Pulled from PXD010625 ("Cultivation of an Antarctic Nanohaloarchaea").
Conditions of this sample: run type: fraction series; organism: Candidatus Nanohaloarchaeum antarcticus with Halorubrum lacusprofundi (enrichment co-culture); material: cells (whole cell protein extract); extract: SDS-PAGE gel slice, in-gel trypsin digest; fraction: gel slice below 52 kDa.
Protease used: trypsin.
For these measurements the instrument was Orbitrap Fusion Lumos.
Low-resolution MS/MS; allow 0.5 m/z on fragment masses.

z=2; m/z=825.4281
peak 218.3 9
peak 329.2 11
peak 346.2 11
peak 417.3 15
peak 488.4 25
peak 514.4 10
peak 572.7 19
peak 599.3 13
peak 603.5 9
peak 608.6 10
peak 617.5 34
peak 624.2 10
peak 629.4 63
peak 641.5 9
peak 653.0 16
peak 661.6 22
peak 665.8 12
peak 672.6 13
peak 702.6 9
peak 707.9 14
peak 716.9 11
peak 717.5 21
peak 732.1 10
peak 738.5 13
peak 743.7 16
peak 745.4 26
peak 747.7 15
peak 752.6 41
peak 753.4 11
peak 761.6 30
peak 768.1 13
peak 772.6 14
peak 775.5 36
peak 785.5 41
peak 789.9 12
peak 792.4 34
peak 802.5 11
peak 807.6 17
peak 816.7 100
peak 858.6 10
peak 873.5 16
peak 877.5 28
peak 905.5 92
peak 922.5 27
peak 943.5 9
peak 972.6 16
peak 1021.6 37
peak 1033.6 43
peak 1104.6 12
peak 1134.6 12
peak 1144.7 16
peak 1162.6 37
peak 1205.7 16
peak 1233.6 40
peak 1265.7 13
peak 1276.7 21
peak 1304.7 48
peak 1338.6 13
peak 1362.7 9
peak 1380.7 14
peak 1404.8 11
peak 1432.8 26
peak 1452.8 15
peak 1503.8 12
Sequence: IRDEDYIKEAAQAK (prob. 0.99)
Chemical formula: C71H116N20O25
Calculated monoisotopic mass: 1648.8420 Da
Error: -0.2 ppm
Matched intensity: 62%
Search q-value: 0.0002
Precursor neutral mass: 1648.842 Da
Peaks accounted for: {"y2": 218.3, "y3-17": 329.2, "y3": 346.2, "y4": 417.3, "y5": 488.4, "b4": 514.4, "y6-18": 599.3, "y6 or b10^2": 617.5, "b5": 629.4, "b11^2": 653.0, "b12^2": 716.9, "y7": 745.4, "b13^2": 752.6, "b6": 792.4, "parent-18^2": 816.7, "y8": 858.6, "b7": 905.5, "y9": 1021.6, "b8": 1033.6, "a9": 1134.6, "b9-18": 1144.7, "b9": 1162.6, "a10": 1205.7, "b10": 1233.6, "y11": 1265.7, "a11": 1276.7, "b11": 1304.7, "y12-18": 1362.7, "y12": 1380.7, "b12": 1432.8, "b13": 1503.8}